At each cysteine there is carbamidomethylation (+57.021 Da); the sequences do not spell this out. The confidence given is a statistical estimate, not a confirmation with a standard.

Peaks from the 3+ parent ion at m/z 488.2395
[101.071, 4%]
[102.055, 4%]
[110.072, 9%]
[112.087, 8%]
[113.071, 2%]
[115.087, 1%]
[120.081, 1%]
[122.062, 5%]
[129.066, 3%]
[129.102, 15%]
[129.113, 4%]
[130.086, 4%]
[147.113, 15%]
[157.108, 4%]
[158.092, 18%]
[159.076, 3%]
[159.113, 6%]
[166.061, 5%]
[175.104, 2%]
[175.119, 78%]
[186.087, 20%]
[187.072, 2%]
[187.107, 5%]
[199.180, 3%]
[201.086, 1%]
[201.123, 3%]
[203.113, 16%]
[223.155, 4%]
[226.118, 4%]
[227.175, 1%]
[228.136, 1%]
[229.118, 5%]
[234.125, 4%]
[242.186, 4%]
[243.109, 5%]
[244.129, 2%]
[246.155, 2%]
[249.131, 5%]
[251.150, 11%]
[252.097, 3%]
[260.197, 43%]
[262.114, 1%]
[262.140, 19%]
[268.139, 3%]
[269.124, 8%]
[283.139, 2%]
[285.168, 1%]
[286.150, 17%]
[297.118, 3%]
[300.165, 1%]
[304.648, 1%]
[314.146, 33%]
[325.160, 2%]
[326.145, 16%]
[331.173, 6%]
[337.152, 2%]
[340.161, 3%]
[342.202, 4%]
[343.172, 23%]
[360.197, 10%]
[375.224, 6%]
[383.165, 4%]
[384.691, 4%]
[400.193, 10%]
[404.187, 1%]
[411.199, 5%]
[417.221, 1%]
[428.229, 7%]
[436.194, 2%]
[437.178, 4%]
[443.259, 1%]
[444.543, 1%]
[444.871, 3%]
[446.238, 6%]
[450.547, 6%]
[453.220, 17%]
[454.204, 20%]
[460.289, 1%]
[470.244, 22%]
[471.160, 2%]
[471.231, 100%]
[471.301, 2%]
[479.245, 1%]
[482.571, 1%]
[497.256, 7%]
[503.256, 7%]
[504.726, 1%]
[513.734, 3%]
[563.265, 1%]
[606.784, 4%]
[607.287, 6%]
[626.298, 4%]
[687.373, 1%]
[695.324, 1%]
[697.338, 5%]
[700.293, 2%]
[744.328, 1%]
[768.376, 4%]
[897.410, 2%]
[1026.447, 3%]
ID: LHSVEEAAEHNAR
P(correct): 99%
Modifications: none; Observed mass: 1461.697 Da; Order not fixed by the main ion series: L1-H2
Interpreted peaks:
y1	175.119
y3-NH3	343.172
y1-NH3	158.092
b2	251.150
y3	360.197
Imm-H	110.072
Imm-R-NH3	112.087
y4	497.256
y6	697.338
y4++	249.131
y1-H2O	157.108
y5	626.298
a2	223.155
Imm-R	129.113
y11++	606.784
y7	768.376
Imm-E	102.055
y7++	384.691
y9	1026.447
y6-H2O++	340.161
y9++	513.734
y8	897.410
y2	246.155
y9-H2O++	504.726
parent-NH3+++	482.571
y5-H2O++	304.648
b6	695.324
y10++	563.265
y4-H2O	479.245

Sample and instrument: Proteins were cut into peptides with trypsin. MS2 spectra: HCD, acquired on Q Exactive.